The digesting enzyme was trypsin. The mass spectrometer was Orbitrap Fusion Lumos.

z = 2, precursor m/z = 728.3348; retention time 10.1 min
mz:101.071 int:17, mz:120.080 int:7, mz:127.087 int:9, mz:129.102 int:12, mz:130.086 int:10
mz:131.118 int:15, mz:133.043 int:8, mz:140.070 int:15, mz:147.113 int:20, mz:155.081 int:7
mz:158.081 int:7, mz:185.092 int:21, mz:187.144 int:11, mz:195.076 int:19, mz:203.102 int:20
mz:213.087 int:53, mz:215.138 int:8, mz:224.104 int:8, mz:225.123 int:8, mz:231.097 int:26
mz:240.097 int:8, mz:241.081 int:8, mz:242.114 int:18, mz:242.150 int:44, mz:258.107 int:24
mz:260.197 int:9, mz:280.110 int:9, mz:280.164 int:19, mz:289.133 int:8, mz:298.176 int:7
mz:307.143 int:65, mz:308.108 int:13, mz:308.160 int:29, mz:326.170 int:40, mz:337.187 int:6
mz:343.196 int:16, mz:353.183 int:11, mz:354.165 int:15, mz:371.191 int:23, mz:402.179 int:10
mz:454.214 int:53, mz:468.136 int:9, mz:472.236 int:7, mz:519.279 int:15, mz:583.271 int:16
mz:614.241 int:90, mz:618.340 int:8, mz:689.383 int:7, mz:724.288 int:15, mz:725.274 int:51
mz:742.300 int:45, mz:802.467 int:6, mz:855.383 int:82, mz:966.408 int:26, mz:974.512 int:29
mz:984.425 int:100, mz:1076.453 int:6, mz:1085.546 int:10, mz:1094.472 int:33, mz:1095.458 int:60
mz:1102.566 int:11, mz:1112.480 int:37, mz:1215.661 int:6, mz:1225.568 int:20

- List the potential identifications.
  1) ETLQELQC[+57.0215]FC[+57.0215]K	almost certain, 99%

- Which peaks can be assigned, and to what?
  147.113 y1
307.143 y2
454.214 y3
614.241 y4
742.300 y5
855.383 y6
984.425 y7
1112.480 y8
1225.568 y9
231.097 b2
472.236 b4
129.102 y1-18
130.086 y1-17
289.133 y2-18
725.274 y5-17
966.408 y7-18
1094.472 y8-18
1095.458 y8-17
213.087 b2-18
326.170 b3-18
583.271 b5-18
203.102 a2
187.144 int TL-28
215.138 int TL
240.097 int QE-18
242.150 int LQ
258.107 int QE
280.110 int C[+57.0215]F-28
308.108 int C[+57.0215]F
343.196 int TLQ
353.183 int LQE-18
371.191 int LQE
402.179 int LQC[+57.0215]
468.136 int C[+57.0215]FC[+57.0215]
101.071 Imm-Q
120.080 Imm-F
133.043 Imm-C(cam)